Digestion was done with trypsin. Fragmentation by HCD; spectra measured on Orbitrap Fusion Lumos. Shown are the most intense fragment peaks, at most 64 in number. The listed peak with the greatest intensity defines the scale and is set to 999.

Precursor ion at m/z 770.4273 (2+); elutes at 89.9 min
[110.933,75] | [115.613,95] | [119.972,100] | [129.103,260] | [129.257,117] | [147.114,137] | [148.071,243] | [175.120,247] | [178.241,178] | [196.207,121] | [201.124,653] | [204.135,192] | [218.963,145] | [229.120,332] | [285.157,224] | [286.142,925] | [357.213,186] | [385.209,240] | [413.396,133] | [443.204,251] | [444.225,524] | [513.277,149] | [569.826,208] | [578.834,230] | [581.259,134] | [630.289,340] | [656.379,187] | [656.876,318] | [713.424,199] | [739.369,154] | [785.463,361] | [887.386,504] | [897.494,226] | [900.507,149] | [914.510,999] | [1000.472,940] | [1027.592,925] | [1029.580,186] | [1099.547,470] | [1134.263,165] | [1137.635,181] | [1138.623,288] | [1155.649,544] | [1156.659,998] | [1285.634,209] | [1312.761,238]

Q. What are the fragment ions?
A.
147.114: y1
204.135: y2
785.463: y7
914.510: y8
1027.592: y9
1155.649: y10
656.379: y12^2+
229.120: b2
286.142: b3
385.209: b4
513.277: b5
129.103: y1-H2O
897.494: y8-NH3
1137.635: y10-H2O
1138.623: y10-NH3
569.826: y10-NH3^2+
201.124: a2
357.213: a4
285.157: int. GVQ

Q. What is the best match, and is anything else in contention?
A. DIGVQIETNRPLGK (99%)
Likely interfering peptide: AGQWVIQEGEPGDR (2+), giving y1 175.120, b4 443.204, y4 444.225, y6 630.289, y8 887.386, y9 1000.472, y10 1099.547